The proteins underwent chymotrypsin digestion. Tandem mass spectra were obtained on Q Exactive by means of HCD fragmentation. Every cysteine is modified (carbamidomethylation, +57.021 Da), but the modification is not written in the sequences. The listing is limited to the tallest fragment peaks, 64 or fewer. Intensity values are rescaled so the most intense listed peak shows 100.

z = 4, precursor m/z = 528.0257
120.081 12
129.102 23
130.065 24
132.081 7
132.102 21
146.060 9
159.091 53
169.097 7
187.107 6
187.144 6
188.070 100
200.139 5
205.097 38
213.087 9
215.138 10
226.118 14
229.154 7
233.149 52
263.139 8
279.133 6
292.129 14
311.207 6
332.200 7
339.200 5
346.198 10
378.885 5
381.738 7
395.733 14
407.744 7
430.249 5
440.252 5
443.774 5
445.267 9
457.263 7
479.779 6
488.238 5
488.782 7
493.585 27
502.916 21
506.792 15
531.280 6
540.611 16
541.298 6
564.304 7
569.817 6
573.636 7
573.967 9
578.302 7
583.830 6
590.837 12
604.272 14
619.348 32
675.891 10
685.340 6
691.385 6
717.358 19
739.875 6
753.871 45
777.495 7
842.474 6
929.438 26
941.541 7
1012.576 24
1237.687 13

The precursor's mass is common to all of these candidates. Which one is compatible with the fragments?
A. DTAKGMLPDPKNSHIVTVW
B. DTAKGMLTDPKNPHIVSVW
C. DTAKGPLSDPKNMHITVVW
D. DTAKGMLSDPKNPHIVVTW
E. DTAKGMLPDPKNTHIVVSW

Answer: E, DTAKGMLPDPKNTHIVVSW.

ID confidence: 0.99
Ions assigned: 159.091 = imm(W); 205.097 = y1; 292.129 = y2; 430.249 = int. KGML; 502.916 = b14 3+; 540.611 = b15 3+; 573.636 = b16 3+; 573.967 = b16 3+ isotope; 578.302 = int. PKNTH; 604.272 = b6; 685.340 = b13 2+; 691.385 = int. PKNTHI; 717.358 = b7; 753.871 = b14 2+; 929.438 = b9